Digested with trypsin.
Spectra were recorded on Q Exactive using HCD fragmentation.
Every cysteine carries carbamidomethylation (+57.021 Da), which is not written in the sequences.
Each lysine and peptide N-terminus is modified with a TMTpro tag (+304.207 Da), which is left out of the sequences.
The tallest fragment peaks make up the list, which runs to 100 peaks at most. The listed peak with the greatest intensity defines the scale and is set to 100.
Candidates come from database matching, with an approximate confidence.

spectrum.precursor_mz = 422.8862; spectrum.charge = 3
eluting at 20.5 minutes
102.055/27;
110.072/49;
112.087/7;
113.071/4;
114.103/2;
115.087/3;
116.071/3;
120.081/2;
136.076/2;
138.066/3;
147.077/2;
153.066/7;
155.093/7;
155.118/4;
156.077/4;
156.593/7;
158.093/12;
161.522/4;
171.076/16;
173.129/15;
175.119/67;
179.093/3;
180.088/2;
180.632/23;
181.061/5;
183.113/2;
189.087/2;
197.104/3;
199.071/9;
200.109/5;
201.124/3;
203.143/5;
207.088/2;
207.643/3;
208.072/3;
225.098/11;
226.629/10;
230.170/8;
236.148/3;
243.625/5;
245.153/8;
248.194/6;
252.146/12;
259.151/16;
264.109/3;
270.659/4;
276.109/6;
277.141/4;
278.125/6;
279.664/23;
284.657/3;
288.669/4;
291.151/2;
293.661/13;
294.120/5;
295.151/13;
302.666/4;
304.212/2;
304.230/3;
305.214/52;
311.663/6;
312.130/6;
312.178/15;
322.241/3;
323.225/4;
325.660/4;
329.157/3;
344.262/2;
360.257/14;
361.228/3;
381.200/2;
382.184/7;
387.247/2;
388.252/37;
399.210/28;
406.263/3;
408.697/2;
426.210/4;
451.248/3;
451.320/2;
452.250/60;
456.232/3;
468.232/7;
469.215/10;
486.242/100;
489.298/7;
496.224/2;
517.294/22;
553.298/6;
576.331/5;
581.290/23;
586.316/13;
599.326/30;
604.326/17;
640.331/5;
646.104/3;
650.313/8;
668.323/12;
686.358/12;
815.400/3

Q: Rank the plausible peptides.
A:
#1 M[Oxidation]ESLSSHR | high

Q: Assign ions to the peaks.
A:
- y4, 486.242
- y1, 175.119
- b1, 452.250
- tag ion, 305.214
- H immonium, 110.072
- y5, 599.326
- y3, 399.210
- E immonium, 102.055
- b2, 581.290
- b2-CH4SO, 517.294
- b3-CH4SO, 604.326
- y2, 312.178
- internal SL-CO, 173.129
- y2-NH3, 295.151
- b3, 668.323
- y1-NH3, 158.093
- y6, 686.358
- internal SH, 225.098
- y4-NH3, 469.215
- b3-H2O, 650.313
- R-NH3 immonium, 112.087
- y4-H2O, 468.232
- y3-NH3, 382.184
- y2 2+, 156.593
- internal SSH, 312.130
- a2, 553.298
- a3, 640.331
- y3 2+, 200.109
- y4 2+, 243.625
- internal SSH-H2O, 294.120
- internal SH-CO, 197.104
- y7, 815.400
- internal SL, 201.124
- internal SH-H2O, 207.088
- internal SL-H2O, 183.113
- y3-H2O, 381.200

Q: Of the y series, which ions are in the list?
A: y1, y2, y3, y4, y5, y6 and y7.

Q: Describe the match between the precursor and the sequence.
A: Calc. m/z 422.8859, error +0.7 ppm.

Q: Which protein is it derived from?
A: TP53-binding protein 1 (TP53BP1, Q12888), residues 528 to 535.

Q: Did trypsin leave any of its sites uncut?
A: None.